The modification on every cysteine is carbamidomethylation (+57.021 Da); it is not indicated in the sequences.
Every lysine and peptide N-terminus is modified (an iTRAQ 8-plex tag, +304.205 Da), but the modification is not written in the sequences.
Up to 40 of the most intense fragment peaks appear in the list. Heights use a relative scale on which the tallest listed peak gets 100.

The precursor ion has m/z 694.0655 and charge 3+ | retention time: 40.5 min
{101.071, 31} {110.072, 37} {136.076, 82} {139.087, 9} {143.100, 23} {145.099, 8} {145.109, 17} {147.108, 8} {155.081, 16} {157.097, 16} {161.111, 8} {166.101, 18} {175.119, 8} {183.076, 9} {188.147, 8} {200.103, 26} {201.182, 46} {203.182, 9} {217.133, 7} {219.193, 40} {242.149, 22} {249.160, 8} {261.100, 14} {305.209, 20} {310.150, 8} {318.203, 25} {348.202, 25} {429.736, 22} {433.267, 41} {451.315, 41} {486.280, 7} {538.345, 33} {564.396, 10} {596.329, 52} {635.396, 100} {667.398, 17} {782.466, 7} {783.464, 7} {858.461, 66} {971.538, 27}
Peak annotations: 451.315 y1, 538.345 y2, 635.396 y3, 318.203 y3^2, 782.466 y4, 433.267 b1, 596.329 b2, 858.461 b4, 971.538 b5, 667.398 a3, 200.103 int(QA), 242.149 int(LQ), 101.071 Imm-Q, 136.076 Imm-Y, 305.209 cleaved tag, 783.464 y4 13C
Possible peptides: {"QYVYLQAQFPSK": "probable, 90%"}
Matched intensity: 61%
Backbone bonds with an ion: 8 of 11
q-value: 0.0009
Source protein: Complement C3 (Q6UAQ6)
Species: Ctenopharyngodon idella
Residues the ladder does not order: V3-Y4, Q6-Q8

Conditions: The peptides result from digestion with trypsin. The measurements were made on Q Exactive.